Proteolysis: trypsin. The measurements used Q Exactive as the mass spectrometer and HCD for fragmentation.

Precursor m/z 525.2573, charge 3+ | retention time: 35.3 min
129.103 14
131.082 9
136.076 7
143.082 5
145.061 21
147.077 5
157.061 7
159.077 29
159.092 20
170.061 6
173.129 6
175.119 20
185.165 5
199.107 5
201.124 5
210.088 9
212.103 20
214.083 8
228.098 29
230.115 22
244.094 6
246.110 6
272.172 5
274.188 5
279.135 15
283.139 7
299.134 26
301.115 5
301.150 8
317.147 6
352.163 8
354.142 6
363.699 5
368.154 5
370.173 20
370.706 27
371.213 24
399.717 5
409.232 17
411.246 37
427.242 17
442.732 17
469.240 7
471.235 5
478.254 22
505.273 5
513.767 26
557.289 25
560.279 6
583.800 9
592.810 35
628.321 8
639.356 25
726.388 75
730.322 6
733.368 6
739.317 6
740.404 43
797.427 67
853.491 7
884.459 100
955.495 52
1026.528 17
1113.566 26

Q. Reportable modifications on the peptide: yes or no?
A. No, nothing to report.

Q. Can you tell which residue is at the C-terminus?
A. Arginine (R).

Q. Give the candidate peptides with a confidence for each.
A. GSSSAASAASASIDHVR - 99%

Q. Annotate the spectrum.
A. SA-CO internal = 131.082 | AA internal = 143.082 | b2 = 145.061 | SA internal = 159.077 | SI-CO internal = 173.129 | y1 = 175.119 | SI internal = 201.124 | SAA-H2O internal = 212.103 | b3-H2O = 214.083 | SSA-H2O internal = 228.098 | SAA internal = 230.115 | SSA internal = 246.110 | y2 = 274.188 | b4-H2O = 301.115 | AASA internal = 301.150 | SSAA internal = 317.147 | DHV internal = 352.163 | y6 2+ = 363.699 | y3 = 411.246 | y8 2+ = 442.732 | y9-H2O 2+ = 469.240 | y9 2+ = 478.254 | y10 2+ = 513.767 | y11 2+ = 557.289 | y12-H2O 2+ = 583.800 | y12 2+ = 592.810 | y13 2+ = 628.321 | y5 = 639.356 | y6 = 726.388 | y7 = 797.427 | y8 = 884.459 | y9 = 955.495 | y10 = 1026.528 | y11 = 1113.566

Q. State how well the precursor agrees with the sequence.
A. The computed m/z is 525.2570; the error is therefore +0.5 ppm.

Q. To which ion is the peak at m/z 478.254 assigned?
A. It is y9 2+ at m/z 478.254: the last 9 residues (ASASIDHVR), charge 2+.